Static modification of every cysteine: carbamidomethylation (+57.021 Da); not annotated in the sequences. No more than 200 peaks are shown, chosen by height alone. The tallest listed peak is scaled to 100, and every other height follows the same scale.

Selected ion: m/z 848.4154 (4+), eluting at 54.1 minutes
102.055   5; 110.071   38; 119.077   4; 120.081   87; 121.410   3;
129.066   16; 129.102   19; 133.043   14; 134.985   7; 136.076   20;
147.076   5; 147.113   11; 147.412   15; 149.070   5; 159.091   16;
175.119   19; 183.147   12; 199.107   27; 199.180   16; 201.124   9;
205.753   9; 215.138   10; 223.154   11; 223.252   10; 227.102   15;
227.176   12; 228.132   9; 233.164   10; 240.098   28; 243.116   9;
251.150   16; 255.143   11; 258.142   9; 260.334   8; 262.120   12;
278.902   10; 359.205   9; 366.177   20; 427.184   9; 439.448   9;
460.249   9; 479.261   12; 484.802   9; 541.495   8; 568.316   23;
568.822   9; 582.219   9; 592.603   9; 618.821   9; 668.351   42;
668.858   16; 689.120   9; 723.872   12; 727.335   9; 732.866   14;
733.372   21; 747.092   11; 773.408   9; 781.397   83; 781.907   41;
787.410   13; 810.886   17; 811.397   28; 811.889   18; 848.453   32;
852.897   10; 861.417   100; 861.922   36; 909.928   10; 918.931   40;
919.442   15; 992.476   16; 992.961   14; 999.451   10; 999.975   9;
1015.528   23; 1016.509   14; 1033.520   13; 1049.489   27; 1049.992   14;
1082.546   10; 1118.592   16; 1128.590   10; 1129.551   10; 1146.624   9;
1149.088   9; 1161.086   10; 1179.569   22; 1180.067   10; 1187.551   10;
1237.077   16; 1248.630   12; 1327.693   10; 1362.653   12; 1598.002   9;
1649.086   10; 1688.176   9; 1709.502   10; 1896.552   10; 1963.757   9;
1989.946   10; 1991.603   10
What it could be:
  EQSPLLHLDLFNFDCPEAEGSRYVLTSPR: 0.99
Modified residues: only the fixed ones; Precursor error: -0.8 ppm; Neutral mass: 3389.632 Da
Fragment annotation: 102.055 a1, 110.071 immonium H, 120.081 immonium F, 133.043 immonium C(cam), 136.076 immonium Y, 175.119 y1, 199.107 internal PE-CO, 199.180 internal LL-CO, 215.138 internal LT, 223.154 internal LH-CO, 227.102 internal PE, 227.176 internal LL, 240.098 b2-H2O, 251.150 internal LH, 255.143 y2-NH3, 262.120 internal FN, 359.205 y3, 366.177 internal HLD, 427.184 internal PEAE, 460.249 y4, 479.261 internal LHLD, 568.316 y10²⁺, 568.822 y10²⁺ 13C, 668.351 b6, 723.872 y13-H2O²⁺, 732.866 y13²⁺, 733.372 y13²⁺ 13C, 781.397 y14²⁺, 787.410 b7-H2O, 852.897 y15-NH3²⁺, 861.417 y15²⁺, 861.922 y15²⁺ 13C, 909.928 y16-H2O²⁺, 918.931 y16²⁺, 992.476 y17²⁺, 1015.528 b9-H2O, 1016.509 b9-NH3, 1033.520 b9, 1049.489 y18²⁺, 1049.992 y18²⁺ 13C, 1118.592 y10-NH3, 1128.590 b10-H2O, 1146.624 b10, 1179.569 y20²⁺, 1180.067 y20²⁺ 13C, 1237.077 y21²⁺

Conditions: Conditions of this sample: run type: standard. Fragmentation technique: HCD. The sample consists of synthetic peptides.